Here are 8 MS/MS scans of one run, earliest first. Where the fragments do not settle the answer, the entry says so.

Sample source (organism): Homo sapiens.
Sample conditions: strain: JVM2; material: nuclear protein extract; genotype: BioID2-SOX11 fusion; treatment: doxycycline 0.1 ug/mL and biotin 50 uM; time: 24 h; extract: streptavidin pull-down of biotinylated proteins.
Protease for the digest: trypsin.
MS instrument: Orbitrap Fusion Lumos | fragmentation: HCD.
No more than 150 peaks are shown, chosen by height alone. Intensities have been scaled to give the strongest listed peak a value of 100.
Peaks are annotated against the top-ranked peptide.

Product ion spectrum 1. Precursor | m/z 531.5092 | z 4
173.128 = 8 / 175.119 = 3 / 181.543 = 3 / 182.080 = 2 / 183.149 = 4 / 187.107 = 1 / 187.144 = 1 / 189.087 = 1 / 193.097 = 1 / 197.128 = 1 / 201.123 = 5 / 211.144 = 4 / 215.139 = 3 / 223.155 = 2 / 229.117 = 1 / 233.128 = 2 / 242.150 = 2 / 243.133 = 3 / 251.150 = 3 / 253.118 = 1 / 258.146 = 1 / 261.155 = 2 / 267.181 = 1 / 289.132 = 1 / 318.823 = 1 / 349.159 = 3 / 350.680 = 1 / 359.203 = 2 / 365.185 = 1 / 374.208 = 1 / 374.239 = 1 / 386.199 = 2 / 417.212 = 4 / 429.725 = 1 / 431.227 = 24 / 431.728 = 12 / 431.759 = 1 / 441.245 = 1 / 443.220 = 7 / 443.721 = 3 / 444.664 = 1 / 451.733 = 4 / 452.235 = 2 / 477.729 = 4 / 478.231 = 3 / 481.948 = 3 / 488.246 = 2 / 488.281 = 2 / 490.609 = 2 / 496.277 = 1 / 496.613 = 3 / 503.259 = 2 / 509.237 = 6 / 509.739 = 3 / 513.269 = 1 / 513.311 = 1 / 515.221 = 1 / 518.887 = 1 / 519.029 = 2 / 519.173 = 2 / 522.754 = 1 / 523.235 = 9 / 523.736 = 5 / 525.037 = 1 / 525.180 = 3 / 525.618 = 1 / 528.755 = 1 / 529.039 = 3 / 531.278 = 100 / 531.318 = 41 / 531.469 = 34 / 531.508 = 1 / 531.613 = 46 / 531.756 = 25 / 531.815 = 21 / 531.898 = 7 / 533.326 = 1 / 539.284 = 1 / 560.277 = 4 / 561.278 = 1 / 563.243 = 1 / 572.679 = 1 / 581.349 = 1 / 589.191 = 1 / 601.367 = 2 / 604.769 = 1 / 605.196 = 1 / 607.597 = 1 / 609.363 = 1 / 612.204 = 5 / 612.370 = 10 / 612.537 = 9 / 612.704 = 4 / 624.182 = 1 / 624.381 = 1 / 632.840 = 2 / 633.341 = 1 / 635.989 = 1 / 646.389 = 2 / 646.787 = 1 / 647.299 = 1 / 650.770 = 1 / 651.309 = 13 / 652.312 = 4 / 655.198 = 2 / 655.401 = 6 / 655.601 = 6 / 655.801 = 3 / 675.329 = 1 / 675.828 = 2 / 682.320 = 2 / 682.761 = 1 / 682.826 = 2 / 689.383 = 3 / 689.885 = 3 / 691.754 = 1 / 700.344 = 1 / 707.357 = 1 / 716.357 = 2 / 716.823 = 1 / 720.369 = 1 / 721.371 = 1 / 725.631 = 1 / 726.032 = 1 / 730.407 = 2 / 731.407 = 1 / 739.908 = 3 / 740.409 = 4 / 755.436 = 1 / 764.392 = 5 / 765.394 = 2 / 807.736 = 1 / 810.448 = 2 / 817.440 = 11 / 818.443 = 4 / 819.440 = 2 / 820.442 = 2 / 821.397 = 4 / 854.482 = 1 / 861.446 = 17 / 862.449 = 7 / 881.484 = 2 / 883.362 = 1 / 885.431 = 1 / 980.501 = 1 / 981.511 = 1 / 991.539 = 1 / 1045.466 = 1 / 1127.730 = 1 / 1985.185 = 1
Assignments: y2+ 261.16, y3+ 374.24, y4+ 488.28, y5+ 601.37, y6+ 730.41, y7+ 817.44, y8+ 980.50, y9++ 539.28, b2+ 251.15, b7++ 350.68, b8++ 386.20, b9+ 885.43, b9++ 443.22, b10+ 1045.47, b10++ 523.24, b10+++ 349.16, b11-NH3++ 563.24, a2+ 223.16, b9++ iso1 443.72, b10++ iso1 523.74, y6+ iso1 731.41, y7+ iso1 818.44, y7+ iso2 819.44, y7+ iso3 820.44, y8+ iso1 981.51
Top hit: HLGPHSAANC(cam)PYSEINLNK via the M+1 peak
Match probability: 99%
Alternatives: none
Formula: C91H140N28O29S | Calculated mass: 2121.0062 Da | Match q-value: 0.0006

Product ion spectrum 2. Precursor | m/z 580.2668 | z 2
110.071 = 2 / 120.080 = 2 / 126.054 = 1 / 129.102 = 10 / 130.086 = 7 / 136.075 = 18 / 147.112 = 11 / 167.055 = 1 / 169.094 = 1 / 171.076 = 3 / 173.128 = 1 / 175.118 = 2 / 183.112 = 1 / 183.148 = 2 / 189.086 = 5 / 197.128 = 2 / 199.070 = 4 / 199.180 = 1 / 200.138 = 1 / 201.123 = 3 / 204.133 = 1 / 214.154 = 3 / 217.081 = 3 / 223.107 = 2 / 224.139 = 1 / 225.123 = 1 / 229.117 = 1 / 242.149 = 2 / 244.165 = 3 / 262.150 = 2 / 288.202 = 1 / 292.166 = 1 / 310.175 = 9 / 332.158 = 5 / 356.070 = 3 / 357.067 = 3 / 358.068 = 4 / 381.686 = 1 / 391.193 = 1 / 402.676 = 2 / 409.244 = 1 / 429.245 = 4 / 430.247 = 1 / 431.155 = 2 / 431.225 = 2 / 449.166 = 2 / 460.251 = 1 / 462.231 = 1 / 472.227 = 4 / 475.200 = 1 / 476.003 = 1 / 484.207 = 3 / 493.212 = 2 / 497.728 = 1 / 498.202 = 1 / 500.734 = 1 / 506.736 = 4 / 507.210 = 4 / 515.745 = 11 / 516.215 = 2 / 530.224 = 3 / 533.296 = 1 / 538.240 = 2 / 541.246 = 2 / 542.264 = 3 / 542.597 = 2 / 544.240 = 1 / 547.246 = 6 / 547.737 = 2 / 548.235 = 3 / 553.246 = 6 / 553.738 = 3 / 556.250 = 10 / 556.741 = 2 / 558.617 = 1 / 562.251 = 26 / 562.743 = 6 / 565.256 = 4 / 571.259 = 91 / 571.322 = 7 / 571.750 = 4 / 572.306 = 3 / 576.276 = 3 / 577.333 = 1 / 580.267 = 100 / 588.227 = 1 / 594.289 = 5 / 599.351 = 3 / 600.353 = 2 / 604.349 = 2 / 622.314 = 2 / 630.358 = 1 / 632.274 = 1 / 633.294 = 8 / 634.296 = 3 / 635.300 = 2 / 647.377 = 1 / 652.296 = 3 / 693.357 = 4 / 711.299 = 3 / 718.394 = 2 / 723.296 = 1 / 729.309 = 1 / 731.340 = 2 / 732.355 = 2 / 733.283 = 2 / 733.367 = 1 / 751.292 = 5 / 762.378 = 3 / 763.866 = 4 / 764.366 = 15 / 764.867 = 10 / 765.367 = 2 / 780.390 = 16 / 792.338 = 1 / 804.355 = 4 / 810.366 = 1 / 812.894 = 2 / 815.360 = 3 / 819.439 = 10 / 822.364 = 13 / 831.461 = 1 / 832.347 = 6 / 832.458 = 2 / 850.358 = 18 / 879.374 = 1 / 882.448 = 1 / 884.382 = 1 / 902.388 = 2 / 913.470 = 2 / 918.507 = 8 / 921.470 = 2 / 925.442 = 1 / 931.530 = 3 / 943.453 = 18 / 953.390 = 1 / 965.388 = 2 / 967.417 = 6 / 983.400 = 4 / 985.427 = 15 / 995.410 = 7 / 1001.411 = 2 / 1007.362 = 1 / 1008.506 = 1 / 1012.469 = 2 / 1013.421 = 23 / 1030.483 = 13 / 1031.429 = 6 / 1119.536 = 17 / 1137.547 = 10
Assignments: no ion series assigned
Top hit: not identified

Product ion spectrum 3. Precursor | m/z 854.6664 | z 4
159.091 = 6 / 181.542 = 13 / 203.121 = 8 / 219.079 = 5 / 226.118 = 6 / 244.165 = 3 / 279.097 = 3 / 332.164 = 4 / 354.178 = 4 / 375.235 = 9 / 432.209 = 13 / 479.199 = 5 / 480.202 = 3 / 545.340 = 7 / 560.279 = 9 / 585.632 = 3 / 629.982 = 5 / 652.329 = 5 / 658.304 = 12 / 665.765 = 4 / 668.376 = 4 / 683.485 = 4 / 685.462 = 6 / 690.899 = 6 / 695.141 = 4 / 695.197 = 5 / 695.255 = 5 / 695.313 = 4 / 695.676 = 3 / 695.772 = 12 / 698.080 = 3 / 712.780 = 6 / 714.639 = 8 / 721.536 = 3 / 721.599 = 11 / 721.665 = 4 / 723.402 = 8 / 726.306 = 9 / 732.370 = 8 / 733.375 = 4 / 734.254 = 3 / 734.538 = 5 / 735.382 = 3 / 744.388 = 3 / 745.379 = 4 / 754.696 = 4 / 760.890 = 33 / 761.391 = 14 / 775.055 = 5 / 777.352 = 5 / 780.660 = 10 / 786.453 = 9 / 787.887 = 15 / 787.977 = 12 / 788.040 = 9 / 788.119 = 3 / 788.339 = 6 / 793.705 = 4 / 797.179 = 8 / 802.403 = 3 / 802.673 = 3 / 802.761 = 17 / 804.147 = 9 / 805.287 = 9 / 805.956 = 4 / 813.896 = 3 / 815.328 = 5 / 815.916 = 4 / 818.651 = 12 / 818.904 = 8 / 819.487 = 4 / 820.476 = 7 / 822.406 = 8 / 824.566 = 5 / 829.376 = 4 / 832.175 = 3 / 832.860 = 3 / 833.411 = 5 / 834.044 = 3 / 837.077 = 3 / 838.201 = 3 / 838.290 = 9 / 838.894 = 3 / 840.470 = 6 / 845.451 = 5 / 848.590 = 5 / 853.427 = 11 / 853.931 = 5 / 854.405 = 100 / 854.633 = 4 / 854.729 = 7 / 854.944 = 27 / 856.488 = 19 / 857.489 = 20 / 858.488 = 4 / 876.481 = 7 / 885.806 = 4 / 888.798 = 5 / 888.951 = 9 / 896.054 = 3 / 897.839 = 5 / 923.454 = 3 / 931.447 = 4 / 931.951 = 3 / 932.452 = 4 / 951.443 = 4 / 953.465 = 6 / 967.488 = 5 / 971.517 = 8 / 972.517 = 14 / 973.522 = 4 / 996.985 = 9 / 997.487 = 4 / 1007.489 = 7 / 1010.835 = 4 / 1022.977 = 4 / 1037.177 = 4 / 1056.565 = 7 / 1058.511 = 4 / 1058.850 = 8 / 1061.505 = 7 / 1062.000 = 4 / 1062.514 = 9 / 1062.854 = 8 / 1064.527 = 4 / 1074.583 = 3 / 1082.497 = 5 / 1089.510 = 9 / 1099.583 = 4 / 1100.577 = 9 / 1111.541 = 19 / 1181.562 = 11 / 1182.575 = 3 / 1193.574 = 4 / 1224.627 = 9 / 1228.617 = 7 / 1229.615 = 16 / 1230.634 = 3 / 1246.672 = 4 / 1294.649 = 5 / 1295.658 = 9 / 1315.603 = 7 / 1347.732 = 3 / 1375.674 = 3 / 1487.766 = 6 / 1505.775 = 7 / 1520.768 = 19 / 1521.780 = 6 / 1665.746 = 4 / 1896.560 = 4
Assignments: y9+ 967.49, y11+ 1111.54, y12+ 1224.63, y13+ 1295.66, y15+ 1520.77, y15++ 760.89, y18++ 888.95, y19++ 953.47, y21++ 1061.51, y31+++ 1062.51, b10+ 1082.50, b11+ 1181.56, b12+ 1294.65, b19++ 996.99, y16-H2O++ 815.92, a2+ 203.12, int(QPQ) 354.18, y15++ iso1 761.39, b19++ iso1 997.49, y21++ iso1 1062.00, y31+++ iso1 1062.85, b11+ iso1 1182.58, y15+ iso1 1521.78
Top hit: VMSNLVEHN(deam)GVLESEAGQPQALGSSGTC(cam)SSLKK
Match probability: 75%
Alternatives: VMSN(deam)LVEHNGVLESEAGQPQALGSSGTC(cam)SSLKK [15%]
Localization is not certain.

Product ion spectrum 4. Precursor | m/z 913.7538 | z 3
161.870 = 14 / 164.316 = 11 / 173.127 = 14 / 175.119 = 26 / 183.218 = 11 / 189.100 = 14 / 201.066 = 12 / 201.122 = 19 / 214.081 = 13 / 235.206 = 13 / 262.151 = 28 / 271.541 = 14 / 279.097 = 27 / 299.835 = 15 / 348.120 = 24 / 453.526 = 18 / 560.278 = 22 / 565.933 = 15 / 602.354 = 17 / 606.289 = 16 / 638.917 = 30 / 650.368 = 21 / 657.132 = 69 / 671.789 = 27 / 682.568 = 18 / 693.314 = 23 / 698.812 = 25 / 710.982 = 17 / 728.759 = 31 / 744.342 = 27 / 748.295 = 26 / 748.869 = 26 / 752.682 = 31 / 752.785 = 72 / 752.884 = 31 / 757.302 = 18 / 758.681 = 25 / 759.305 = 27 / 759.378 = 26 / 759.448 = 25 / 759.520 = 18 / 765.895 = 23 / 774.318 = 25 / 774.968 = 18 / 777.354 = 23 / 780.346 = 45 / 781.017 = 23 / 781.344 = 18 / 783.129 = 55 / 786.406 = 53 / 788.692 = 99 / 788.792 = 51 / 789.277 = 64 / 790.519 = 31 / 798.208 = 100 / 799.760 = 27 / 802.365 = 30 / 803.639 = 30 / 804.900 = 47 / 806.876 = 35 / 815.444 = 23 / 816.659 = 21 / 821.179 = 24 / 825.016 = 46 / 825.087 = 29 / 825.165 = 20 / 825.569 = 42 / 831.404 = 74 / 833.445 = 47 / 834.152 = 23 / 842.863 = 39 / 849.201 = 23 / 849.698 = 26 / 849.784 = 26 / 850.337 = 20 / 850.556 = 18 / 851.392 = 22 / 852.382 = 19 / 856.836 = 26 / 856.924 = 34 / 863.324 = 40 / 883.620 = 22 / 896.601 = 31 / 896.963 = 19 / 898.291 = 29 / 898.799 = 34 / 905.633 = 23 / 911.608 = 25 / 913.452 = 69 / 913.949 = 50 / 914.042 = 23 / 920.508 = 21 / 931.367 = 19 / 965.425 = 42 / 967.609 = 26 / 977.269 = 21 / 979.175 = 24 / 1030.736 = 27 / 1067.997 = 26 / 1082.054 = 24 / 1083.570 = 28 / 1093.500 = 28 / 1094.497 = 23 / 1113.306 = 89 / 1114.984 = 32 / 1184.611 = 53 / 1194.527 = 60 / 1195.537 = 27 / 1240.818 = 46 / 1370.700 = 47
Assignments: y1+ 175.12, y2+ 262.15, y6+ 606.29, y7+ 693.31, y8+ 780.35, y9+ 851.39, y10+ 965.43, y11+ 1093.50, y12+ 1194.53, y8+ iso1 781.34, y11+ iso1 1094.50, y12+ iso1 1195.54
Top hit: ETVGYSSSSALM(ox)TTLTQNASSSAADSR via the M+1 peak
Match probability: 90%
Alternatives: none
Formula: C109H180N32O48S | Calculated mass: 2737.2348 Da | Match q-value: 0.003

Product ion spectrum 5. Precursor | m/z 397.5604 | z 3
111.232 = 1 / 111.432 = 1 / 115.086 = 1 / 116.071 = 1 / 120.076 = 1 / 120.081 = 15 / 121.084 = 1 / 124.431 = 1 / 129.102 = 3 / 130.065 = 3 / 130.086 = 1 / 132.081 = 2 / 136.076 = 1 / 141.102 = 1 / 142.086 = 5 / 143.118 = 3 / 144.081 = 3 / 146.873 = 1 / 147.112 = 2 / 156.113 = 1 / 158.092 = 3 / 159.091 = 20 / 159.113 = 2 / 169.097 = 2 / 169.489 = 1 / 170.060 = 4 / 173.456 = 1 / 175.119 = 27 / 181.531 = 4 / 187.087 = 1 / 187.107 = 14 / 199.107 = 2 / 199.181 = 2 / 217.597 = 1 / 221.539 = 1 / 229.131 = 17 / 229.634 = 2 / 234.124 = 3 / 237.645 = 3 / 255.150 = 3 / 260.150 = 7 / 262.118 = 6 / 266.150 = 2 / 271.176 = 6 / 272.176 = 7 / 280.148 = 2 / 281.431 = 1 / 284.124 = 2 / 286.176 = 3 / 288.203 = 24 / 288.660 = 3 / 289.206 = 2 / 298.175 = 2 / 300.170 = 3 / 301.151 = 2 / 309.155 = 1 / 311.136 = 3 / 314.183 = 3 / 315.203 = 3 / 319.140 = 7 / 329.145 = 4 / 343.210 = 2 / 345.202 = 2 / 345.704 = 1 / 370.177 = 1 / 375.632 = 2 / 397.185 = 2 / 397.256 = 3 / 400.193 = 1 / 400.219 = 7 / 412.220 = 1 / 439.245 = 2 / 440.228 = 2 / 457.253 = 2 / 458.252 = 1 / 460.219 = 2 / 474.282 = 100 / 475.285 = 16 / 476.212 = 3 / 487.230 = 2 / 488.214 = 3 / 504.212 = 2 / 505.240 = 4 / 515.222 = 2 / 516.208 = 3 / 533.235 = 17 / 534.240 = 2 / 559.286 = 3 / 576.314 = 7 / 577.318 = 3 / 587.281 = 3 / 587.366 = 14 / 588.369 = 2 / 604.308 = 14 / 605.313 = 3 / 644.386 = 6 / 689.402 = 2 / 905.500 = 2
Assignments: y1+ 175.12, y2+ 288.20, y3+ 474.28, y3++ 237.65, y4+ 587.37, y5+ 644.39, y7+ 905.50, b2+ 286.18, b3+ 400.22, b5+ 604.31, y1-NH3+ 158.09, y2-NH3+ 271.18, y3-NH3+ 457.25, y3-NH3++ 229.13, y5-NH3++ 314.18, b5-NH3+ 587.28, a5+ 576.31, int(NF-CO) 234.12, int(NF) 262.12, int(IW-CO) 272.18, int(IW) 300.17, int(K(cm)N) 301.15, int(NFG) 319.14, int(K(cm)NFG) 505.24, immonium F 120.08, immonium W 159.09, immonium F iso1 121.08, y3-NH3++ iso1 229.63, y2+ iso1 289.21, y3-NH3+ iso1 458.25, y3+ iso1 475.29, a5+ iso1 577.32, y4+ iso1 588.37, b5+ iso1 605.31
Top hit: VK(cm)NFGIWLR
Match probability: 70%
Alternatives: none

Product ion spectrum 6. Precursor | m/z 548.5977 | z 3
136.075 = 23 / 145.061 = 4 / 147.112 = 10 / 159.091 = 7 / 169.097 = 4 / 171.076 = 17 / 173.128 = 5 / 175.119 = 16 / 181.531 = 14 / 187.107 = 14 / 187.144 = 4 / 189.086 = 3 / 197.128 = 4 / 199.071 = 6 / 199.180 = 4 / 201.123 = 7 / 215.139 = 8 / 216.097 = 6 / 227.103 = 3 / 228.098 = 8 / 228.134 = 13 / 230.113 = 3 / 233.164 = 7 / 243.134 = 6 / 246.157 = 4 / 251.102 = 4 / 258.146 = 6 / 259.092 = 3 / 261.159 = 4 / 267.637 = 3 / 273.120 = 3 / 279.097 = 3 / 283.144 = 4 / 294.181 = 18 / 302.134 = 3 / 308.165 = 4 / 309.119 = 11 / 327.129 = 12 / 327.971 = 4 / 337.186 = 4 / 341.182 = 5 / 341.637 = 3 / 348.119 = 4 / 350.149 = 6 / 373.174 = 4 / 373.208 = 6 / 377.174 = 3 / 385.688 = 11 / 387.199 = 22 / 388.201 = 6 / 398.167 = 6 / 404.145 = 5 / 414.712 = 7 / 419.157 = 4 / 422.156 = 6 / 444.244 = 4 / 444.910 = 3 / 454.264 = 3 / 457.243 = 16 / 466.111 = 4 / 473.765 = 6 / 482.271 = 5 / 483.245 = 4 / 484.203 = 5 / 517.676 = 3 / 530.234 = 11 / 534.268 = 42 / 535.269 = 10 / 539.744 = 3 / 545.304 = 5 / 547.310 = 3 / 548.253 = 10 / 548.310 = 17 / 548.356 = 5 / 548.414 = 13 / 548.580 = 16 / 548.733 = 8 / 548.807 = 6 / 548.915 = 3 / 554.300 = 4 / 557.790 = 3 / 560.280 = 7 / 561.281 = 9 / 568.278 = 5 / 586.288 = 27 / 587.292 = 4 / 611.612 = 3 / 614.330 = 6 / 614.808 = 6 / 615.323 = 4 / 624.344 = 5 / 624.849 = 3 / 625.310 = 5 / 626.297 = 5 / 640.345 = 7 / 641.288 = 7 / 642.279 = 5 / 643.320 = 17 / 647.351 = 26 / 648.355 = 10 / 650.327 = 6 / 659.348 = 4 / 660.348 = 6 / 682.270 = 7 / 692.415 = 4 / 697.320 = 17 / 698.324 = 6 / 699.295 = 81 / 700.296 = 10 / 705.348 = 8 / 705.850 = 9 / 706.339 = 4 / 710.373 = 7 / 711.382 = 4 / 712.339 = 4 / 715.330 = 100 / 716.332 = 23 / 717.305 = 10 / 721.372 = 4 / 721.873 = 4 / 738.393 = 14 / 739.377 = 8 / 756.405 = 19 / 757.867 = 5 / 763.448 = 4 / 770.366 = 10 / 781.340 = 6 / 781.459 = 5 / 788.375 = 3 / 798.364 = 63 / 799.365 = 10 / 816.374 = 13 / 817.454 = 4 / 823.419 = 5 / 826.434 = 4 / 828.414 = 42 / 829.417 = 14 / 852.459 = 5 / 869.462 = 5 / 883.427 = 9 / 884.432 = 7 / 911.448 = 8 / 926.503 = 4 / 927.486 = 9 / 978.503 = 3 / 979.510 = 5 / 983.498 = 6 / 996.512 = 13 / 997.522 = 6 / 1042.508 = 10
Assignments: y1+ 147.11, y2+ 294.18, y3+ 457.24, y4+ 586.29, y5+ 715.33, y6+ 828.41, y6++ 414.71, y7+ 927.49, y8+ 1042.51, y9++ 614.81, y10++ 650.33, y12++ 757.87, b6+ 717.31, b7+ 816.37, y4-H2O+ 568.28, y5-H2O+ 697.32, y11-H2O++ 705.35, b2-H2O+ 199.07, b3-H2O+ 327.13, b4-H2O+ 398.17, b6-H2O+ 699.30, b6-H2O++ 350.15, b7-H2O+ 798.36, b8-H2O+ 911.45, a2+ 189.09, a7+ 788.38, int(IE-CO) 215.14, int(SQ) 216.10, int(IE) 243.13, int(AK(cm)) 258.15, int(EE) 259.09, int(K(cm)D) 302.13, int(AK(cm)D) 373.17, int(EEY-H2O) 404.15, int(EEY) 422.16, immonium Y 136.08, y4+ iso1 587.29, y5-H2O+ iso1 698.32, b6-H2O+ iso1 700.30, y11-H2O++ iso1 705.85, y5+ iso1 716.33, b7-H2O+ iso1 799.37, y6+ iso1 829.42
Top hit: ESQAK(cm)DVIEEYFK
Match probability: 75%
Alternatives: none

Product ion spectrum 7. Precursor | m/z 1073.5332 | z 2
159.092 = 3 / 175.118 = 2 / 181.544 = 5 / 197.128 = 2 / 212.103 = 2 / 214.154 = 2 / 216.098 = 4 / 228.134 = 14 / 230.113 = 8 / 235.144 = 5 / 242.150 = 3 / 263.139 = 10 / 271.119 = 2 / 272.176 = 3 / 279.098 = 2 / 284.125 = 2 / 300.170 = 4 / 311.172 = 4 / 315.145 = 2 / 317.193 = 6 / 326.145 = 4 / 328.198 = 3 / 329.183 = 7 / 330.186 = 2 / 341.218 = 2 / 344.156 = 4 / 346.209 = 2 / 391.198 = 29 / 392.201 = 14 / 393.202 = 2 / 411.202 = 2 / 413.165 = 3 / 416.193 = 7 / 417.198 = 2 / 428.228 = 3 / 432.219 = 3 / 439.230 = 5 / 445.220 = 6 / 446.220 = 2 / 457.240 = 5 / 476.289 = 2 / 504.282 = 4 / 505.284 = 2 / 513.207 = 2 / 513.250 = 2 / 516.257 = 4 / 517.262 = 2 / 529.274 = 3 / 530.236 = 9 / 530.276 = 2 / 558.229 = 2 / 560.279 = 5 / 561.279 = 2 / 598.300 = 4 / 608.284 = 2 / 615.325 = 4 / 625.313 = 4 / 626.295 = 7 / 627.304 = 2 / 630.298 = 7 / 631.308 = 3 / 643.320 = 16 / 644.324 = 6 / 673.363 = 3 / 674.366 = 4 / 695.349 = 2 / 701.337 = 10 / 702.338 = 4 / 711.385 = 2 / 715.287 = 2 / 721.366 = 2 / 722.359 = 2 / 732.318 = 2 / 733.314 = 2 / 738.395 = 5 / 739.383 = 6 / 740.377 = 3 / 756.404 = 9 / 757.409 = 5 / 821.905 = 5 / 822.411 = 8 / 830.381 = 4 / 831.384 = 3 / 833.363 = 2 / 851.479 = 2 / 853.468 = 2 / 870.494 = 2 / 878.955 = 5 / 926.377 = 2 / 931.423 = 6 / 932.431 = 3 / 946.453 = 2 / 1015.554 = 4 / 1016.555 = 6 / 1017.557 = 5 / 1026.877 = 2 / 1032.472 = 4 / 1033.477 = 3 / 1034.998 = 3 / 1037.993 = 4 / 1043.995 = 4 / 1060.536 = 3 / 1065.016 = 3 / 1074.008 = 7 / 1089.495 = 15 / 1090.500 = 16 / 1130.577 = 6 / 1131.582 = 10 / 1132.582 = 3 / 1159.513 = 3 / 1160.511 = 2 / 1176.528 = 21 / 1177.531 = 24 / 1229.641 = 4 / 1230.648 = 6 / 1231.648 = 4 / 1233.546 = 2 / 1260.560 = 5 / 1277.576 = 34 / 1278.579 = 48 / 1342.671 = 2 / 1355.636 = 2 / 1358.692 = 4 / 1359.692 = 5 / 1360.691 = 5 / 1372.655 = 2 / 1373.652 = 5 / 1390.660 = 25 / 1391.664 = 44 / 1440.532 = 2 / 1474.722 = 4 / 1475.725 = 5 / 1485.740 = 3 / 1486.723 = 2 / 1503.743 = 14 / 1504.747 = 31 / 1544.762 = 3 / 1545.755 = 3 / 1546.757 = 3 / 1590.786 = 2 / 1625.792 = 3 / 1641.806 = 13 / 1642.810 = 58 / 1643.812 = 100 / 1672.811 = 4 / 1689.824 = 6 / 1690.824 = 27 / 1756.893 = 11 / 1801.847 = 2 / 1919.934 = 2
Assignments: y1+ 175.12, y3+ 317.19, y4+ 432.22, y5+ 560.28, y6+ 673.36, y9+ 1016.56, y10+ 1131.58, y11+ 1230.65, y12+ 1359.69, y13+ 1474.72, y14+ 1545.76, y15+ 1642.81, y15++ 821.91, b2+ 263.14, b3+ 391.20, b4+ 504.28, y3-NH3+ 300.17, y12-NH3+ 1342.67, y15-NH3+ 1625.79, a2+ 235.14, a4+ 476.29, prec-NH3++ 1065.02, b3+ iso1 392.20, b3+ iso2 393.20, b4+ iso1 505.28, y5+ iso1 561.28, y15++ iso1 822.41, y9+ iso1 1017.56, y10+ iso1 1132.58, y11+ iso1 1231.65, y12+ iso1 1360.69, y13+ iso1 1475.73, y14+ iso1 1546.76, y15+ iso1 1643.81
Top hit: YVQLPADEVDTQ(deam)LLQDAAR
Match probability: 85%
Alternatives: none
Formula: C93H148N24O34 | Calculated mass: 2145.0590 Da | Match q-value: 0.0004

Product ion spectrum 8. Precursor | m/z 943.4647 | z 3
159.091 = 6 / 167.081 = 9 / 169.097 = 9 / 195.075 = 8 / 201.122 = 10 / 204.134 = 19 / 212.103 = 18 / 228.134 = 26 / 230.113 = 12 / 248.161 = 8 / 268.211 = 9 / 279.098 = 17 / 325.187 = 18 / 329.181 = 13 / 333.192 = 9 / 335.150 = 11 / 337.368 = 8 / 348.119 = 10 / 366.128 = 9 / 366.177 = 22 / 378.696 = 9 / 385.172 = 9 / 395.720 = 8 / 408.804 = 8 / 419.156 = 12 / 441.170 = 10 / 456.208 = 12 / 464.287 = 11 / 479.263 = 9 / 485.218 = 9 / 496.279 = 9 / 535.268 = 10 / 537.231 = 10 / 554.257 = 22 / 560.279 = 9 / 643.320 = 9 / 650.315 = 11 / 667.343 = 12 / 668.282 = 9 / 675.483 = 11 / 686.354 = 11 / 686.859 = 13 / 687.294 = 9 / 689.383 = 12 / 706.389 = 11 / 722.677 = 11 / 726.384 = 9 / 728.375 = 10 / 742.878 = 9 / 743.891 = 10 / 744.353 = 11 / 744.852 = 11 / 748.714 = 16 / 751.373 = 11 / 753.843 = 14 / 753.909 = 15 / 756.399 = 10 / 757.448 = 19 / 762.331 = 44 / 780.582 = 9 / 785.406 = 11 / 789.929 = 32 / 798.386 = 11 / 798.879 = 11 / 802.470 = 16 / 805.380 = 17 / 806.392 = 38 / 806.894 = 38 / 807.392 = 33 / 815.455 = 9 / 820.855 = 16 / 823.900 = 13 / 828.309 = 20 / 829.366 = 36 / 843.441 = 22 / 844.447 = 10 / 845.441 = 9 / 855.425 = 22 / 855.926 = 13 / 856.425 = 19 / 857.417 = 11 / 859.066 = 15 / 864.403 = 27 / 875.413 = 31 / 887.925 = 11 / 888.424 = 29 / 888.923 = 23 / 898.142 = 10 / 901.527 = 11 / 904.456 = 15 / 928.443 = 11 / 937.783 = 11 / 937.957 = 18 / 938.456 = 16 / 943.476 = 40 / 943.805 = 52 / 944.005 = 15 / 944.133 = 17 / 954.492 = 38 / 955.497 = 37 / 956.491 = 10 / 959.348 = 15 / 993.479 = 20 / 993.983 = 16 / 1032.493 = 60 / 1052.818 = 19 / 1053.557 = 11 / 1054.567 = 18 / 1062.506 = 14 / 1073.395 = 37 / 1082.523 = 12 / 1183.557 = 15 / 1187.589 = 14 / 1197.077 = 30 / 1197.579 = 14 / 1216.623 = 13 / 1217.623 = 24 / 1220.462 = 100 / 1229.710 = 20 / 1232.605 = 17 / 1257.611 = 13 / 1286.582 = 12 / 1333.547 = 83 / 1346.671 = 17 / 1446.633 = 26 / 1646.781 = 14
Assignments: y2+ 204.13, y4+ 464.29, y6+ 726.38, y7+ 855.43, y8+ 954.49, y9+ 1053.56, y10+ 1216.62, y14+ 1646.78, y17++ 993.48, b3+ 366.18, b4+ 479.26, b6+ 706.39, b7+ 843.44, b9++ 535.27, b15++ 888.42, b16++ 937.96, b14-NH3++ 798.39, a2+ 201.12, a7+ 815.46, prec-NH3+++ 937.78, b7+ iso1 844.45, y7+ iso1 856.43, b15++ iso1 888.92, b16++ iso1 938.46, y8+ iso1 955.50, y17++ iso1 993.98
Top hit: VEHINLHPELDGQ(deam)EYVVEFDFLGK
Match probability: 45%
Alternatives: VEHINLHPELDGQEYVVEFDFLGK via the M+1 peak [10%]
The extra dalton could be deamidation or an isotope peak.